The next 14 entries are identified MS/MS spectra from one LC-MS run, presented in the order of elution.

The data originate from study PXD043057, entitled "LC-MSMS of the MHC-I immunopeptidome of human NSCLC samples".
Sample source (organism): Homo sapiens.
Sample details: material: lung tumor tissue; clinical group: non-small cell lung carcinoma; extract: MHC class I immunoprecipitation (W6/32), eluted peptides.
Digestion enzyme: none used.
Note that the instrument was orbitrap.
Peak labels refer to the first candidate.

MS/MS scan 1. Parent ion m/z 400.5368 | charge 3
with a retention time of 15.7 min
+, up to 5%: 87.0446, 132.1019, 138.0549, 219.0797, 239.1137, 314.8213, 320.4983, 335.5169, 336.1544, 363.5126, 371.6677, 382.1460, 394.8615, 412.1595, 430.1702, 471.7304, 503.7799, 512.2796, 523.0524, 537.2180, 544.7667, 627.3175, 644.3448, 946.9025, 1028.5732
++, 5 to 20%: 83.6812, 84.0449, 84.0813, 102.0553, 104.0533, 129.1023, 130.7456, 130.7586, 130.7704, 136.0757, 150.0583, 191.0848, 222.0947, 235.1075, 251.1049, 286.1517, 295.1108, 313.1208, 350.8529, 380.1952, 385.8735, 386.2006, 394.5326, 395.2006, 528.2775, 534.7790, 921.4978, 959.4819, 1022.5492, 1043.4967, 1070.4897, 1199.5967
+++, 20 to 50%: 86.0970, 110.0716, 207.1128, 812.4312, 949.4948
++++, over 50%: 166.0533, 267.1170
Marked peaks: 812.43: b6; 110.07: Imm-H; 949.49: b7; 86.10: Imm-L/I; 104.05: Imm-M; 1199.60: parent; 921.50: a7; 394.53: parent-H2O+++; 150.06: y1; 102.06: Imm-E; 84.04: Imm-E-H2O; 528.28: b4; 251.10: y2; 1043.50: y8; 286.15: b2; 394.86: parent-NH3+++
Match: REIEQRHTM
ID confidence: 99%

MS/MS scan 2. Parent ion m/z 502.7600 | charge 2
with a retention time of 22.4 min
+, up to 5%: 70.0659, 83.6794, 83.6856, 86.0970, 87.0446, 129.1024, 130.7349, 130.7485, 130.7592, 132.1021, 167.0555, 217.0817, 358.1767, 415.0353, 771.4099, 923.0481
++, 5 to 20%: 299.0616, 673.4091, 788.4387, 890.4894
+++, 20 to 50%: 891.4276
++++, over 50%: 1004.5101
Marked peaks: 1004.51: parent; 788.44: y7; 673.41: y6; 86.10: Imm-L/I; 771.41: y7-NH3; 217.08: b2; 358.18: b6++; 132.10: y1
Match: SEDRARASL
ID confidence: 90%

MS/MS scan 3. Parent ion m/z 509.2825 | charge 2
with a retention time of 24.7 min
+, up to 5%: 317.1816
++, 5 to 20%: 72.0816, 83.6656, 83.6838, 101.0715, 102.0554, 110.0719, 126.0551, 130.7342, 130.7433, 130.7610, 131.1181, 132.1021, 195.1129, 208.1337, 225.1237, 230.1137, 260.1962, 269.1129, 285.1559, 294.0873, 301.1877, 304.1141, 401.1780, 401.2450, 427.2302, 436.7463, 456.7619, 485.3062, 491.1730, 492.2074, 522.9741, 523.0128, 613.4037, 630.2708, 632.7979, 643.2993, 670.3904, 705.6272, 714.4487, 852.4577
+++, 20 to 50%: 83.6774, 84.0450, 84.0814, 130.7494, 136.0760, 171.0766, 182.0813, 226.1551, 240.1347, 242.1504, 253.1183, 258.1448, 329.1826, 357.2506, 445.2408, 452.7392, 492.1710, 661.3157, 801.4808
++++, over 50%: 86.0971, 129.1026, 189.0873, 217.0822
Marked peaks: 189.09: a2; 86.10: Imm-L/I; 217.08: b2; 801.48: y7; 357.25: y3; 445.24: int. STKQ; 661.32: b6; 84.08: Imm-K-NH3; 84.05: Imm-E-H2O; 401.25: y7++; 102.06: Imm-E; 101.07: Imm-Q; 132.10: y1; 643.30: b6-H2O; 613.40: y5; 456.76: y8-H2O++; 260.20: y2; 714.45: y6; 485.31: y4; 304.11: b3; 317.18: int. STK
Match: SESTKQPKL
ID confidence: 99%

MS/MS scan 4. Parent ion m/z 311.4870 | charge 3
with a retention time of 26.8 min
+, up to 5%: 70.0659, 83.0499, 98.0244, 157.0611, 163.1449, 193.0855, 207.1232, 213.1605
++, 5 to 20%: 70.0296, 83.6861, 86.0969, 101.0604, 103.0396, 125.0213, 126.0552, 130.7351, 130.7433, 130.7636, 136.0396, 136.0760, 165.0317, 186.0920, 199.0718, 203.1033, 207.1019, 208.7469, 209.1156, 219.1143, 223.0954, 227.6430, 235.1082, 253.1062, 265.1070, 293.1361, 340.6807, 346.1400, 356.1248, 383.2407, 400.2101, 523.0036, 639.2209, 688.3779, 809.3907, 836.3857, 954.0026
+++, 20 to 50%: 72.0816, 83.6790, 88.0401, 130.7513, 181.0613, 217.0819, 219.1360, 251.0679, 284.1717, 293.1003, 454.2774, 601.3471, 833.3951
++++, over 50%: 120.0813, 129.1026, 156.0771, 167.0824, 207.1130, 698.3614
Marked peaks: 156.08: y1; 120.08: Imm-F; 88.04: a1; 454.28: y4; 601.35: y5; 217.08: a2; 284.17: y2; 72.08: Imm-V; 227.64: y4++; 383.24: y3; 688.38: y6; 400.21: y7-H2O++
Match: DESFAVKH
ID confidence: 99%

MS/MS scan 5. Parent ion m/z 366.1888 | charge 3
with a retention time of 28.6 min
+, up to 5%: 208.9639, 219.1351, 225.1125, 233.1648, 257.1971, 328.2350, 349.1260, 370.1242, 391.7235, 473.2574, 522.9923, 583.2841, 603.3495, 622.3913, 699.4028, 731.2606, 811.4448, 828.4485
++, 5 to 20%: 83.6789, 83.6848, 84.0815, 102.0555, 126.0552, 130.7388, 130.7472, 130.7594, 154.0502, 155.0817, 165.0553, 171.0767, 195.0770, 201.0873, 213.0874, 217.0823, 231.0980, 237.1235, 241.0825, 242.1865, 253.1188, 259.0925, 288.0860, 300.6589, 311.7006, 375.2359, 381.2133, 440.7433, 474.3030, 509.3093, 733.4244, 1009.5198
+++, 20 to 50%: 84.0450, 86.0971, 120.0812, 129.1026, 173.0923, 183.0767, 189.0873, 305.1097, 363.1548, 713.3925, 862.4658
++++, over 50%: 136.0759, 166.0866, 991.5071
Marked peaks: 991.51: y8-H2O; 136.08: Imm-Y; 862.47: y7-H2O; 189.09: a2; 86.10: Imm-L/I; 84.05: Imm-E-H2O; 102.06: Imm-E; 509.31: y4; 381.21: y3; 84.08: Imm-K-NH3; 217.08: b2; 440.74: y7++; 1009.52: y8; 311.70: y5++; 253.12: y2; 733.42: y6-H2O; 622.39: y5; 328.24: int. KKA
Match: SEEELKKAY
ID confidence: 99%

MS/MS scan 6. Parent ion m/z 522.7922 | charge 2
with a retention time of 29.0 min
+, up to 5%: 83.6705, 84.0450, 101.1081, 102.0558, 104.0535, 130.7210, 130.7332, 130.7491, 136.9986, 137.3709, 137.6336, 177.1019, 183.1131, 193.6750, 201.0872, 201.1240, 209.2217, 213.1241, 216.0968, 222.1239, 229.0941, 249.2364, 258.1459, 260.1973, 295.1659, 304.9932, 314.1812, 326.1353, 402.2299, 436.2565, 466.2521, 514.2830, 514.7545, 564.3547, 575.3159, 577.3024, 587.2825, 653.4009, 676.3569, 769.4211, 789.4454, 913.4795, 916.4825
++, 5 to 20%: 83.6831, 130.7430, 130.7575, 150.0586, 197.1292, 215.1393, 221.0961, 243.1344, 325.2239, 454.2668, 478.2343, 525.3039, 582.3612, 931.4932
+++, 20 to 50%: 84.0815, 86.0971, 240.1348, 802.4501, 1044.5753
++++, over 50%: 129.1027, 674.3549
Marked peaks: 674.35: y6; 86.10: Imm-L/I; 802.45: y7; 1044.58: parent; 240.13: int. EK-H2O; 84.08: Imm-K-NH3; 215.14: a2; 243.13: b2; 478.23: y4; 325.22: int. KPV; 525.30: int. PVKEA; 150.06: y1; 931.49: y8; 197.13: int. PV; 454.27: int. EKPV; 221.10: y2; 913.48: y8-H2O; 258.15: int. EK; 466.25: y8++; 577.30: y5; 514.28: parent-NH3++; 104.05: Imm-M; 84.05: Imm-E-H2O; 201.09: int. EA; 101.11: Imm-K; 102.06: Imm-E
Match: IEKPVKEAM
ID confidence: 99%

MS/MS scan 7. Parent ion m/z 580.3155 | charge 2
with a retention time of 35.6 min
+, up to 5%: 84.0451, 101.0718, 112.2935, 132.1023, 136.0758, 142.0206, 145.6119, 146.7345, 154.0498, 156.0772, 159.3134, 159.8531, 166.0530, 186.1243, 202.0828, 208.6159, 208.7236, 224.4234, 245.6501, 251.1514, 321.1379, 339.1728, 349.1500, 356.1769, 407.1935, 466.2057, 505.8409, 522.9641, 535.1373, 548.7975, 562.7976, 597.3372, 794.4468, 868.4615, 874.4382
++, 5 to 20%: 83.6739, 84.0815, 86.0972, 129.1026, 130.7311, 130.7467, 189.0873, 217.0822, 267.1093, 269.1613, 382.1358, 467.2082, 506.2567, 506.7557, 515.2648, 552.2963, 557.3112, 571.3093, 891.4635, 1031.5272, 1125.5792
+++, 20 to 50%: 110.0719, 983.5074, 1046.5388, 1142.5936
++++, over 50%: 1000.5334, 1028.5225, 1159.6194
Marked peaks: 1159.62: parent; 1000.53: a8; 1028.52: b8; 110.07: Imm-H; 891.46: b7; 84.08: Imm-K-NH3; 1031.53: y8; 86.10: Imm-L/I; 269.16: y2; 571.31: parent-H2O++; 506.26: b8-NH3++; 136.08: Imm-Y; 874.44: b7-NH3; 868.46: y7; 251.15: y2-H2O; 407.19: b3; 597.34: y5; 132.10: y1
Match: KYDRITNHI
ID confidence: 99%

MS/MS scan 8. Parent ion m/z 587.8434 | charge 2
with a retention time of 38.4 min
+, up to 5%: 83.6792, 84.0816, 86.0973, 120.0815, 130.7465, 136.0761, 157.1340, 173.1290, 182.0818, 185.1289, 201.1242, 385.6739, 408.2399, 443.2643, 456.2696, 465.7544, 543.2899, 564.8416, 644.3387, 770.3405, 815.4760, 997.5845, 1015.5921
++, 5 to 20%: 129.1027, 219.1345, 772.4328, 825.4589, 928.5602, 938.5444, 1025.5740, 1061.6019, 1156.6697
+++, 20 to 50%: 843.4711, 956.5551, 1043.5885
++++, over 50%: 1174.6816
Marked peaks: 1174.68: parent; 956.56: b8; 843.47: b7; 1043.59: b9; 772.43: b6; 825.46: b7-H2O; 928.56: a8; 938.54: b8-H2O; 1025.57: b9-H2O; 219.13: y2; 86.10: Imm-L/I; 84.08: Imm-K-NH3; 1015.59: a9; 201.12: y2-H2O; 157.13: int. AL-CO; 815.48: a7; 543.29: b4; 644.34: b5; 185.13: int. AL
Match: REKETKALSL
ID confidence: 99%

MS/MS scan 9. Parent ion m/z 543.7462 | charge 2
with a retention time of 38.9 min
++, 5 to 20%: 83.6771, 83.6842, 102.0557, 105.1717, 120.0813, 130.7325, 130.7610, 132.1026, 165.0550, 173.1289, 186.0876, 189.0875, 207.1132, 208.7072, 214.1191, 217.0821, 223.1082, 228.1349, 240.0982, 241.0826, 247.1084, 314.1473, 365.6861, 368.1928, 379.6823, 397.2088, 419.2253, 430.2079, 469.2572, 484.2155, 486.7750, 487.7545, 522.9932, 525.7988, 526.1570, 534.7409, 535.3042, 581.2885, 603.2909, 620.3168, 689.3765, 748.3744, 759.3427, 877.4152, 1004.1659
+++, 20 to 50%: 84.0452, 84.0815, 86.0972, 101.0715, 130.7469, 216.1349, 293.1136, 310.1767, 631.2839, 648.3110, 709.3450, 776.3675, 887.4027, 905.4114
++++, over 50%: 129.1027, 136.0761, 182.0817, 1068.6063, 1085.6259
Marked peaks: 136.08: Imm-Y; 182.08: y1; 776.37: b6; 631.28: b5-NH3; 293.11: y2-H2O; 887.40: b7-H2O; 84.05: Imm-E-H2O; 101.07: a1; 648.31: b5; 905.41: b7; 120.08: Imm-F; 102.06: Imm-E; 484.22: b4-NH3; 759.34: b6-NH3; 877.42: a7; 620.32: a5; 240.10: b2-H2O; 241.08: b2-NH3; 534.74: parent-H2O++; 379.68: b6-H2O++; 748.37: a6
Match: QERSFQEY
ID confidence: 90%

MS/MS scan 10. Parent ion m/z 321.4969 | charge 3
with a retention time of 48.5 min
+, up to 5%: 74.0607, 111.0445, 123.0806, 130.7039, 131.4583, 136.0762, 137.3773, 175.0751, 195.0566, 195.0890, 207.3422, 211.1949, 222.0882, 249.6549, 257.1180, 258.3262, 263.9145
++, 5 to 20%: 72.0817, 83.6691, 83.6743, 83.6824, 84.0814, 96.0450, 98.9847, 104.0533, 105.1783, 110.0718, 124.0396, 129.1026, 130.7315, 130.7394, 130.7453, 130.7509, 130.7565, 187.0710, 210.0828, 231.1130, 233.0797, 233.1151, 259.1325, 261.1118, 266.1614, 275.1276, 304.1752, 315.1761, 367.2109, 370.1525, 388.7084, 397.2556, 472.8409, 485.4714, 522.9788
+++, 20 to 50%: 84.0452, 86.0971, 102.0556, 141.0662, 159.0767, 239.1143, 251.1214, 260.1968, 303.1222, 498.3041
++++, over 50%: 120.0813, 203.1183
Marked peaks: 120.08: Imm-F; 159.08: a2; 260.20: y2; 102.06: Imm-E; 84.05: Imm-E-H2O; 498.30: y4; 86.10: Imm-L/I; 104.05: Imm-M; 110.07: Imm-H; 187.07: b2; 397.26: y3; 367.21: int. THK; 315.18: y5++; 84.08: Imm-K-NH3; 370.15: int. MTH; 388.71: y6++; 249.65: y4++; 74.06: Imm-T
Match: GEFMTHKL
ID confidence: 99%

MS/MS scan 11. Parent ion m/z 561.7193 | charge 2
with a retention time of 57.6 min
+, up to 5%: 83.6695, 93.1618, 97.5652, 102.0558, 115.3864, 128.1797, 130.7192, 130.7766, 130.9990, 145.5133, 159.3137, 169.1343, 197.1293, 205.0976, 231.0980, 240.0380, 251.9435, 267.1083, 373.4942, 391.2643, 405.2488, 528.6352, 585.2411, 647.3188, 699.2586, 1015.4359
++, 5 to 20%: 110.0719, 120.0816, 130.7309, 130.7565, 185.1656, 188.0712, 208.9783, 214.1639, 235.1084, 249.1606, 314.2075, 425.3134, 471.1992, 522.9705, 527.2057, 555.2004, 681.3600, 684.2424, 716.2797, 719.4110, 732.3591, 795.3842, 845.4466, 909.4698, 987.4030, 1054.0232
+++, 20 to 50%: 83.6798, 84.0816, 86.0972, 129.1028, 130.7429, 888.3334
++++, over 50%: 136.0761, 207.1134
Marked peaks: 136.08: Imm-Y; 207.11: a2; 888.33: y7; 235.11: b2; 110.07: Imm-H; 471.20: y3; 716.28: y5; 585.24: y4; 699.26: y5-NH3; 205.10: y1; 267.11: int. HE; 102.06: Imm-E
Match: AYGDMNHEW
ID confidence: 99%

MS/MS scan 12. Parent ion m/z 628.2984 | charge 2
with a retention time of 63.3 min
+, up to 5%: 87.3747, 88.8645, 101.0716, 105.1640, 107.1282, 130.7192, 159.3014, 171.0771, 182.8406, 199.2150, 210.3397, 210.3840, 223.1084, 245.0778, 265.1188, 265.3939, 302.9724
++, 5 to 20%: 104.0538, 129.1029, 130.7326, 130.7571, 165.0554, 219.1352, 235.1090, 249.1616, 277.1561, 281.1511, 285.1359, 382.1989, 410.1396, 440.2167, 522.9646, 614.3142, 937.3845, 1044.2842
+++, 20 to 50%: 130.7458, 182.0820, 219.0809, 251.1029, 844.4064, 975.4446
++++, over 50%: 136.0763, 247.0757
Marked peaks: 136.08: Imm-Y; 182.08: y1; 975.44: b8; 844.41: b7; 104.05: Imm-M; 281.15: y2; 614.31: b5; 245.08: b2; 101.07: Imm-Q
Match: DEQKITEMVY
ID confidence: 99%

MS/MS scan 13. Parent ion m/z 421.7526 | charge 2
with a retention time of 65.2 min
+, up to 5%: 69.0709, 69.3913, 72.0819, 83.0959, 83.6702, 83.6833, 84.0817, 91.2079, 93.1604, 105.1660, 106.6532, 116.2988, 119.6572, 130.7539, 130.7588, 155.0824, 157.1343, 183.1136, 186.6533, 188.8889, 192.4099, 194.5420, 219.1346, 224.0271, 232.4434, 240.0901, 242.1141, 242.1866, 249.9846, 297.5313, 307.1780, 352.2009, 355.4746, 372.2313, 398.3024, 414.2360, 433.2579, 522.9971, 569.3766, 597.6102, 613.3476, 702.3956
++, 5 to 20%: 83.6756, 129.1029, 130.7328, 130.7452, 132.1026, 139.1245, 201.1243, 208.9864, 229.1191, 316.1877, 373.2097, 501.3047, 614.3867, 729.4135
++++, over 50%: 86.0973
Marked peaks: 86.10: Imm-L/I; 201.12: a2; 501.30: y5; 614.39: y6; 373.21: y4; 229.12: b2; 729.41: y7; 132.10: y1; 316.19: y3; 414.24: int. DIKG; 84.08: Imm-K-NH3; 242.19: int. IK; 242.11: int. GPS; 155.08: int. GP; 219.13: y2
Match: IDIKGPSL
ID confidence: 99%

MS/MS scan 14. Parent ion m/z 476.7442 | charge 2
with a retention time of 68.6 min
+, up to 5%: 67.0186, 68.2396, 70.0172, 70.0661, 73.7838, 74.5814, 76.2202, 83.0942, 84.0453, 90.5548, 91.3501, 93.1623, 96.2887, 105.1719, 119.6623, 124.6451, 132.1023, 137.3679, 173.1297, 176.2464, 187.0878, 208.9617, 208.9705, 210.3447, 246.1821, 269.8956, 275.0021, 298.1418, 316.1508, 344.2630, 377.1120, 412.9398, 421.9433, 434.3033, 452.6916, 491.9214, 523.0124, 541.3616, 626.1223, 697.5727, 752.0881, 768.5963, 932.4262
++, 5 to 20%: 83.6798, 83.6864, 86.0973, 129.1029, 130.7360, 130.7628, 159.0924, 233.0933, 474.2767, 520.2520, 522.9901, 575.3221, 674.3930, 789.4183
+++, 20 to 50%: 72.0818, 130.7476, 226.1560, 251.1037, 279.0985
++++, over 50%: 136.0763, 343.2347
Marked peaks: 136.08: Imm-Y; 343.23: y3; 226.16: int. PK; 279.10: b2; 251.10: a2; 72.08: Imm-V; 674.39: y6; 474.28: y4; 575.32: y5; 789.42: y7; 316.15: int. DVT; 246.18: y2; 70.07: Imm-P; 298.14: int. DVT-H2O
Match: YDVTMPKV
ID confidence: 99%